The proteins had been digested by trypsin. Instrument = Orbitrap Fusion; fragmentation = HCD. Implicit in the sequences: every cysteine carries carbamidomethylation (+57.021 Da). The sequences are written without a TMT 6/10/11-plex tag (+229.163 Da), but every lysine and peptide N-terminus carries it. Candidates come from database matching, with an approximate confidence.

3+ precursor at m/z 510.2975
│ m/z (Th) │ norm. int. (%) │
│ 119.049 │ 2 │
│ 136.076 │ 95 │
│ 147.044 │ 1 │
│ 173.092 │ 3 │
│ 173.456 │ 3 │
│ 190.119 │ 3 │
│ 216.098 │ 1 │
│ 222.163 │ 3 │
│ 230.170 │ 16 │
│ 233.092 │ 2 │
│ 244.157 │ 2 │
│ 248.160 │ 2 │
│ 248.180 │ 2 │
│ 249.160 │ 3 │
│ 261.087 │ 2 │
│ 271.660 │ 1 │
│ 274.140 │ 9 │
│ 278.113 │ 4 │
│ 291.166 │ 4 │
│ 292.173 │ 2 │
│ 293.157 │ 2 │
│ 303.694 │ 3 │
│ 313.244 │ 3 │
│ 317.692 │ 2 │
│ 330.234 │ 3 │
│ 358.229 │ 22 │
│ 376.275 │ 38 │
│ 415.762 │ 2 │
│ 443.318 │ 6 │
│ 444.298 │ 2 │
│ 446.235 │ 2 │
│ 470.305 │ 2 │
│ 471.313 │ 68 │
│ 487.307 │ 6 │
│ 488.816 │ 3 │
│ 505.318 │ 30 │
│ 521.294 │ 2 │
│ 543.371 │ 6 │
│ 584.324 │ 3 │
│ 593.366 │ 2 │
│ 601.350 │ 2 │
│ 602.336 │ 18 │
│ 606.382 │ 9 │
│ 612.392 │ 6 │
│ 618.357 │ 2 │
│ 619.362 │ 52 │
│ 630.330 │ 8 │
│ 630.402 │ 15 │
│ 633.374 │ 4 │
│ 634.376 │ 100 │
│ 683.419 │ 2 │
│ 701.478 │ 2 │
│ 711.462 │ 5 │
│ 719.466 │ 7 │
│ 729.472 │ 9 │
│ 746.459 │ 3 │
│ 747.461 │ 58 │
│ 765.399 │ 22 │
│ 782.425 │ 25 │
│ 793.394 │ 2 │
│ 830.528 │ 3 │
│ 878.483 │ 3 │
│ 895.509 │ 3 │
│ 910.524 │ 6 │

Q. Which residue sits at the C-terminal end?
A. K, lysine.

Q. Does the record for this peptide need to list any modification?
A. No, none.

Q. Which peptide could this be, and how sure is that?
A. QIYIYNEK 99%

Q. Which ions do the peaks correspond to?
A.
imm(Y): 136.08
whole tag: 230.17
y2-H2O 2+: 244.16
internal-YN: 278.11
a1: 330.23
b1: 358.23
y1: 376.28
a2: 443.32
b2: 471.31
y2-H2O: 487.31
y2: 505.32
y3-H2O: 601.35
y3-NH3: 602.34
a3: 606.38
y3: 619.36
b3: 634.38
a4: 719.47
b4: 747.46
y4-NH3: 765.40
y4: 782.43
y5-NH3: 878.48
y5: 895.51
b5: 910.52

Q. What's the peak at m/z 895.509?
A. Peak m/z 895.509 -> y5: the last 5 residues (IYNEK), charge 1+.

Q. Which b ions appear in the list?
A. b1, b2, b3, b4 and b5.

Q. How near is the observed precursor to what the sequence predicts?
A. +0.3 ppm, based on a calculated m/z of 510.2974.

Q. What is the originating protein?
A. Nuclear pore complex protein Nup93 (NUP93, Q8N1F7), residues 188 to 195.